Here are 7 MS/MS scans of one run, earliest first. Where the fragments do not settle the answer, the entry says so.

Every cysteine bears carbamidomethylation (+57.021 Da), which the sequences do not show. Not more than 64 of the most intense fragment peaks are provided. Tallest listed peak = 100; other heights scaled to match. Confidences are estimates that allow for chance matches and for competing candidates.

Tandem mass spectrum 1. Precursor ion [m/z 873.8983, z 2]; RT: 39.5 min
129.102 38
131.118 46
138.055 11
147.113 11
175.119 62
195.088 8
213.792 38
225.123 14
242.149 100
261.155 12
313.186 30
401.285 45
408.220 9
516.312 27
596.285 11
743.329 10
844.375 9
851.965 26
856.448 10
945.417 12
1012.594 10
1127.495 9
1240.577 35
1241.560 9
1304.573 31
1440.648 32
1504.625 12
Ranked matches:
* LQAEGGGSTTTM[Oxidation]GMFNK picked at isotope +1: 95%
* LQAEGGGSTTTMGM[Oxidation]FNK picked at isotope +1: 5%
The site of the modification is ambiguous.
Modifications: oxidation on M12
Intensity explained: 50%
Backbone bonds with an ion: 10 of 16
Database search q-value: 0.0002
Peak identities, taking the likeliest candidate: [(147.11, "y1 +K"), (261.16, "y2 +N"), (408.22, "y3 +F"), (596.29, "y5 +GM"), (743.33, "y6 +M[Oxidation]"), (844.38, "y7 +T"), (945.42, "y8 +T"), (1304.57, "y13"), (1504.63, "y15 +AE"), (242.15, "b2 +LQ"), (313.19, "b3 +A"), (129.10, "y1-H2O"), (1440.65, "y15-CH4SO"), (225.12, "b2-NH3")]

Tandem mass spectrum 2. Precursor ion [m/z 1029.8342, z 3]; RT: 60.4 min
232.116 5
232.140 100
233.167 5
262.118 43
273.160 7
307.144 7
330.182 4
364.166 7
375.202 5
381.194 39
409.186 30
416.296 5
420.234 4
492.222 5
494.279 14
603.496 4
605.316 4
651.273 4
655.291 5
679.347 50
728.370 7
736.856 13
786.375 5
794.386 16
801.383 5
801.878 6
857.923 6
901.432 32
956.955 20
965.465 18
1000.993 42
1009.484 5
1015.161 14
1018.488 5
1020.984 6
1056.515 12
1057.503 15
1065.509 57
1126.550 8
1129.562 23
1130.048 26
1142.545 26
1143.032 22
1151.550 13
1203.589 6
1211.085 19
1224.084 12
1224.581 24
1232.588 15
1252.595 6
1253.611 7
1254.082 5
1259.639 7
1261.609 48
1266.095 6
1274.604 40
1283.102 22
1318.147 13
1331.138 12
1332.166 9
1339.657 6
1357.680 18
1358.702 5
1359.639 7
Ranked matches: unknown

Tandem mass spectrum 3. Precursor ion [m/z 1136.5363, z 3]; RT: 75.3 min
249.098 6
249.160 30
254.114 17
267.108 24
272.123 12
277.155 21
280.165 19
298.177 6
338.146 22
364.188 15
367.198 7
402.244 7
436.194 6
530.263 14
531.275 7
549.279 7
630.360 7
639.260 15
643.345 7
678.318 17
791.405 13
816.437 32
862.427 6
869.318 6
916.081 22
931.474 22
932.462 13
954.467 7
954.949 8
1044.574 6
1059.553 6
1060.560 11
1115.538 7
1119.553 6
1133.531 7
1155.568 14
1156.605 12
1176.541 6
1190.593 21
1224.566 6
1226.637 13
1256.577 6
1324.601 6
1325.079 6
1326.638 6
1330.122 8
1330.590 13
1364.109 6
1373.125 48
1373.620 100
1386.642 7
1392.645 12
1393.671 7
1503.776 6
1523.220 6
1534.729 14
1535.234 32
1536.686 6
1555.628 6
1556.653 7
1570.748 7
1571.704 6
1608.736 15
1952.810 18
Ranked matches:
* IYSPSIPGSGHLEIACDSESDMKDWVENIR picked at isotope +2: 90%
Modifications: only the fixed ones
Intensity explained: 52%
Backbone bonds with an ion: 12 of 29
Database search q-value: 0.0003
Peak identities: [(402.24, "y3 +NIR"), (630.36, "y5 +VE"), (816.44, "y6 +W"), (931.47, "y7 +D"), (1059.55, "y8 +K"), (1190.59, "y9 +M"), (1392.65, "y11 +SD"), (1608.74, "y13 +SE"), (1324.60, "y23 2+"), (1373.13, "y24 2+ +P"), (277.16, "b2 +IY"), (364.19, "b3 +S"), (1364.11, "y24-H2O 2+"), (530.26, "b5-H2O"), (643.35, "b6-H2O"), (249.16, "a2"), (254.11, "SPS-H2O internal"), (272.12, "SPS internal"), (280.17, "PSI-H2O internal"), (298.18, "PSI internal"), (436.19, "PGSGH internal"), (549.28, "PGSGHL internal"), (1060.56, "y8 M+1"), (1373.62, "y24 2+ M+1")]

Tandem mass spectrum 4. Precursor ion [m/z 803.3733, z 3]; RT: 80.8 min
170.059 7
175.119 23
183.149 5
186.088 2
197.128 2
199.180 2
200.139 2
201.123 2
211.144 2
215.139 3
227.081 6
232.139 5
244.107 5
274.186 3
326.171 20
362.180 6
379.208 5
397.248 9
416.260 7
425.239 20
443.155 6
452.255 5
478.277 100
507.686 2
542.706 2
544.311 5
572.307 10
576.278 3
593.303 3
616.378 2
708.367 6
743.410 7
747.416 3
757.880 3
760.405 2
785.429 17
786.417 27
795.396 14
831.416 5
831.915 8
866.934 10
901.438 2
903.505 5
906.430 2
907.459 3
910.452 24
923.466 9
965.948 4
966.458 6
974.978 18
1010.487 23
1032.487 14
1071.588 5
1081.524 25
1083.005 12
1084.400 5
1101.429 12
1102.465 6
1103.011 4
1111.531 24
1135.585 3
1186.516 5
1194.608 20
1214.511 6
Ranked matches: no peptide assigned

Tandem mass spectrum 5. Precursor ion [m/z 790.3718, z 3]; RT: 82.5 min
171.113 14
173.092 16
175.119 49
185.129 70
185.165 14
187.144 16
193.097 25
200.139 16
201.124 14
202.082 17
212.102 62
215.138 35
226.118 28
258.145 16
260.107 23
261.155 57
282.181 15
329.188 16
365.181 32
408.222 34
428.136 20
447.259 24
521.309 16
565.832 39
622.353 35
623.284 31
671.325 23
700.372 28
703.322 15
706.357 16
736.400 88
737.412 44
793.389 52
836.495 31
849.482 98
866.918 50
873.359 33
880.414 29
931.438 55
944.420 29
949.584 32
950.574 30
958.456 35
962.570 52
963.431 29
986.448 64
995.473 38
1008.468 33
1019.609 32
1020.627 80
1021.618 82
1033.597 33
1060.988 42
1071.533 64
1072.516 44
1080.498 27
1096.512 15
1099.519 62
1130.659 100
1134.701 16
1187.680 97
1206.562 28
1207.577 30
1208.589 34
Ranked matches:
* LAMQEFMILPTGASSFTEAM[Oxidation]R with a sodium ion in place of a proton (+21.982 Da) (unlocalised): 40%
Peak identities: [(175.12, "y1 +R"), (623.28, "y5"), (944.42, "y8 +SSF"), (963.43, "y17 2+"), (185.13, "b2 +LA"), (873.36, "b7"), (986.45, "b8 +I"), (1099.52, "b9 +L"), (706.36, "y6-CH4SO"), (793.39, "y7-CH4SO"), (880.41, "y8-CH4SO"), (931.44, "y17-CH4SO 2+"), (958.46, "a8"), (1071.53, "a9")]

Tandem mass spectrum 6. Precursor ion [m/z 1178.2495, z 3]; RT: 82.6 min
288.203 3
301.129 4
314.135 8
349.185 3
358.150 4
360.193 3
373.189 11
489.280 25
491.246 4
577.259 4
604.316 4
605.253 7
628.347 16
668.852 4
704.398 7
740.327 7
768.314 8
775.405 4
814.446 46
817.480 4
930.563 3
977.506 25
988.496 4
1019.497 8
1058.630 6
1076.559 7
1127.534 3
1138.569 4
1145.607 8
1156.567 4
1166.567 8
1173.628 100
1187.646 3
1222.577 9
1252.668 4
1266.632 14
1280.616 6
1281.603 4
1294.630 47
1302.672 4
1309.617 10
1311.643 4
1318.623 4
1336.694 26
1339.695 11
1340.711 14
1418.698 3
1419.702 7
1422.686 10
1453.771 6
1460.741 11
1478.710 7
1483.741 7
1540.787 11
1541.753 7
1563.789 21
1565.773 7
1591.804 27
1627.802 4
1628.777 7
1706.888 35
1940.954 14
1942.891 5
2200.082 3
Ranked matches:
* MIQVEFDRFQPSLPDTSGFYPVYPLDSVQR picked at isotope +1: 99%
Modifications: none
Intensity explained: 59%
Backbone bonds with an ion: 17 of 29
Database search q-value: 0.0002
Peak identities: [(489.28, "y4"), (604.32, "y5 +D"), (814.45, "y7 +PL"), (977.51, "y8 +Y"), (1076.56, "y9 +V"), (1173.63, "y10 +P"), (1336.69, "y11 +Y"), (668.85, "y11 2+"), (1483.74, "y12 +F"), (1540.79, "y13 +G"), (1627.80, "y14 +S"), (1940.95, "y17 +PDT"), (373.19, "b3 +MIQ"), (1019.50, "b8"), (1166.57, "b9 +F"), (1294.63, "b10 +Q"), (1478.71, "b12 +PS"), (1591.80, "b13 +L"), (1565.77, "b27 2+"), (1138.57, "a9"), (1266.63, "a10"), (314.14, "PDT internal"), (360.19, "YPV internal")]

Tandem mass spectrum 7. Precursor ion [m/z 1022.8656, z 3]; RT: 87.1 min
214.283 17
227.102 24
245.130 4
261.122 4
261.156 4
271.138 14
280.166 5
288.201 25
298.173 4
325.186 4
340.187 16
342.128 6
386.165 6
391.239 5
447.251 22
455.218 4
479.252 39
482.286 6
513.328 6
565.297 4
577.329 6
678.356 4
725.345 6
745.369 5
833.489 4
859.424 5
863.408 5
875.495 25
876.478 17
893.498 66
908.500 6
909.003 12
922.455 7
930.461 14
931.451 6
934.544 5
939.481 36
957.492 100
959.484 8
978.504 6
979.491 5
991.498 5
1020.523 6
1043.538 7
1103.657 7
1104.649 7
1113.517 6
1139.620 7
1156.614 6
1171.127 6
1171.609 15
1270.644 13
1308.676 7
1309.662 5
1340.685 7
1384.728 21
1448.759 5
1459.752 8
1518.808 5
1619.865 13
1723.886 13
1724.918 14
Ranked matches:
* AQADPELPLEELYNAIIIDPPADM[Oxidation]RVR picked at isotope +1: 55%
Peak identities: [(577.33, "y4"), (957.49, "y8"), (479.25, "y8 2+"), (1171.13, "y20 2+"), (1340.69, "y23 2+ +PEL"), (271.14, "b3 +AQA"), (386.17, "b4 +D"), (725.35, "b7 +PEL"), (513.33, "y4-CH4SO"), (745.37, "y6-H2O"), (893.50, "y8-CH4SO"), (939.48, "y8-H2O"), (447.25, "y8-CH4SO 2+"), (340.19, "PEL internal"), (342.13, "DPE internal")]

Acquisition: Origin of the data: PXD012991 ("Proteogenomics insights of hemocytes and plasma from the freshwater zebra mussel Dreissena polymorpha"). Origin (species): Dreissena polymorpha. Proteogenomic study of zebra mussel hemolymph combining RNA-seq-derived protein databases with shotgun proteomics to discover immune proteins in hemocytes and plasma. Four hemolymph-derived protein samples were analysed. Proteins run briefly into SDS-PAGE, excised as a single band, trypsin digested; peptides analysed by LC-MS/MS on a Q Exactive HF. Protein cleavage by trypsin.